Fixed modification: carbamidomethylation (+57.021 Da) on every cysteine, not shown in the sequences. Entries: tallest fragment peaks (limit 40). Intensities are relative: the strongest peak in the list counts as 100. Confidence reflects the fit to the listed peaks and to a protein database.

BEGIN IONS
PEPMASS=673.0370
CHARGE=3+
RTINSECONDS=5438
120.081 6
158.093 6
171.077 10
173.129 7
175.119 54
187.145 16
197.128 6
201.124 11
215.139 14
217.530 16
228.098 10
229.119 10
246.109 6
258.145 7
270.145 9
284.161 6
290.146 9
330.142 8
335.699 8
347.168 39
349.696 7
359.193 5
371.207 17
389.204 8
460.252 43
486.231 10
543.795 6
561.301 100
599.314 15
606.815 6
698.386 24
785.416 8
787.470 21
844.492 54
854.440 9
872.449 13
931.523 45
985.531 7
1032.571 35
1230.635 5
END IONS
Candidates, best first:
1. AGK[+114.0429]DLVSSLTSGLLTIGDR: confident
Modifications: a diglycine remnant of ubiquitin on K3
Precursor mass error: +2.0 ppm
Share of listed intensity explained: 92%
Protein match: ATP-citrate synthase (ACLY, P53396)
Protein positions: 916-934
Peaks accounted for:
* 175.12 = y1
* 290.15 = y2
* 347.17 = y3
* 460.25 = y4
* 561.30 = y5
* 787.47 = y7
* 844.49 = y8
* 931.52 = y9
* 1032.57 = y10
* 371.21 = b3
* 486.23 = b4
* 599.31 = b5
* 698.39 = b6
* 349.70 = b6++
* 785.42 = b7
* 872.45 = b8
* 985.53 = b9
* 543.80 = b10++
* 1230.64 = b12
* 158.09 = y1-NH3
* 330.14 = y3-NH3
* 854.44 = b8-H2O
* 606.82 = b12-H2O++
* 173.13 = int(SL-CO)
* 187.15 = int(LT-CO)
* 197.13 = int(LT-H2O)
* 201.12 = int(SL)
* 215.14 = int(LT)
* 228.10 = int(TSG-H2O)
* 229.12 = int(DL)
* 246.11 = int(TSG)
* 258.15 = int(SGL)
* 359.19 = int(LTSG)
* 389.20 = int(SSLT)

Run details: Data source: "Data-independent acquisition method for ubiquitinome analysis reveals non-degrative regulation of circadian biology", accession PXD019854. Taxon: Homo sapiens. Digestion of the proteins employed trypsin. The instrument in this experiment was Q Exactive; ions were fragmented by HCD.